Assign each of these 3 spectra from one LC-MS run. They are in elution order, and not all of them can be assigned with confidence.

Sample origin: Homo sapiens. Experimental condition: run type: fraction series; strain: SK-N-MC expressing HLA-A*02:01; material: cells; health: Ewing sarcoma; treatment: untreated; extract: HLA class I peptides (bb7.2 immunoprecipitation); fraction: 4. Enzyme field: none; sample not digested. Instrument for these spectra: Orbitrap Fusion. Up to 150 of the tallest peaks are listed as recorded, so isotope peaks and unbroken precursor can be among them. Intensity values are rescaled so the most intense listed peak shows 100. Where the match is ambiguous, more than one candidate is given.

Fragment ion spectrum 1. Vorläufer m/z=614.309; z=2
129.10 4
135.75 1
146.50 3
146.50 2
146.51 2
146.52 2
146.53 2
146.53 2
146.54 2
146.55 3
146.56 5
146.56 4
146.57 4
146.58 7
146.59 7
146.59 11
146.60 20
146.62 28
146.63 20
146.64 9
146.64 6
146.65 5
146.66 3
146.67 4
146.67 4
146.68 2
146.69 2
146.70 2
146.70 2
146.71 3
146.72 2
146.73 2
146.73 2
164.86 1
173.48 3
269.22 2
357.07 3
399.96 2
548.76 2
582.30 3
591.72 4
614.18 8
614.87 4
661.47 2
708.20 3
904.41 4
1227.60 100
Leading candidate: unidentified
Observed mass: 1226.603 Da

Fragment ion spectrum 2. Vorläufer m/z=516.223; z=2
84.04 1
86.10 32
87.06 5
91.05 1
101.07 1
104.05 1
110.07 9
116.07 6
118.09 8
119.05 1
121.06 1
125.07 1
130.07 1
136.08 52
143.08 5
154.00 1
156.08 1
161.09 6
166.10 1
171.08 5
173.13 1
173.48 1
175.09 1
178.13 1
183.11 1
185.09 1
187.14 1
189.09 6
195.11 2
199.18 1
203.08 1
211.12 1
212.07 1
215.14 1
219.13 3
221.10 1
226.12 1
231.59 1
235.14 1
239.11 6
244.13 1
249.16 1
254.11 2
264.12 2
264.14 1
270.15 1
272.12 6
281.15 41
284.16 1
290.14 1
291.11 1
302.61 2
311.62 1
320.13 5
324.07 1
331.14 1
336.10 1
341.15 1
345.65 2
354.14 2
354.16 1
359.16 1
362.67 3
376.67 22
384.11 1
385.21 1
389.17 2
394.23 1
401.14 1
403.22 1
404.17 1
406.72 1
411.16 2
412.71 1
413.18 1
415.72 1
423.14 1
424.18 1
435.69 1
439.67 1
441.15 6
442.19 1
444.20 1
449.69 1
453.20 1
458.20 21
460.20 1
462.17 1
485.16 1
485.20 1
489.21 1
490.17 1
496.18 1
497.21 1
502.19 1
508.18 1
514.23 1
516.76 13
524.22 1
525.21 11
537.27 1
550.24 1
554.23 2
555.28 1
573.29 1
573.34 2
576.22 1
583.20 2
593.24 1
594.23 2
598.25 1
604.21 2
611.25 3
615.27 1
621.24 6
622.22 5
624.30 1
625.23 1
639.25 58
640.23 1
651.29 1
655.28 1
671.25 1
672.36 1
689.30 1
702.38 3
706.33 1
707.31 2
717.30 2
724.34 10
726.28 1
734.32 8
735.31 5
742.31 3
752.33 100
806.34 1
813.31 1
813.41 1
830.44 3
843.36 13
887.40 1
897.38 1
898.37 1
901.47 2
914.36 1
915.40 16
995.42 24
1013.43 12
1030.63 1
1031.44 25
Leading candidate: no reliable match
Observed mass: 1030.431 Da
Several fragments fit a peptide of similar m/z: HTDGNNIYV/2 at m/z 516.74, with y1 at 118.09 | b2 at 239.11 | y2 at 281.15 | b3 at 354.14 | y3 at 394.23 | b4 at 411.16 | b5 at 525.21 | b6 at 639.25 | b7 at 752.33 | b8 at 915.40

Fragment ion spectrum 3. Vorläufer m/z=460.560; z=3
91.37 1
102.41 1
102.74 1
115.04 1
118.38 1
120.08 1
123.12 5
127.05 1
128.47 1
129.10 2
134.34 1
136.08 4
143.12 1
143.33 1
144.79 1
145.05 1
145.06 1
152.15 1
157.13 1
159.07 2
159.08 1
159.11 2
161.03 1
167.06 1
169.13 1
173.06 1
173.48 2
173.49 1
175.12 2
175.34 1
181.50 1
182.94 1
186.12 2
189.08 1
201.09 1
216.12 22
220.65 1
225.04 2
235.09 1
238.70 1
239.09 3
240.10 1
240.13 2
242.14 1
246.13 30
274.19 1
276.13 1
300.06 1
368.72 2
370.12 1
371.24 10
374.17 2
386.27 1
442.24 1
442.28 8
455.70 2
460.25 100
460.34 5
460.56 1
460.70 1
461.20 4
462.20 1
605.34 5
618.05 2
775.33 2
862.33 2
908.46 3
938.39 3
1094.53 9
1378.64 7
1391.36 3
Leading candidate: unassigned
Observed mass: 1378.658 Da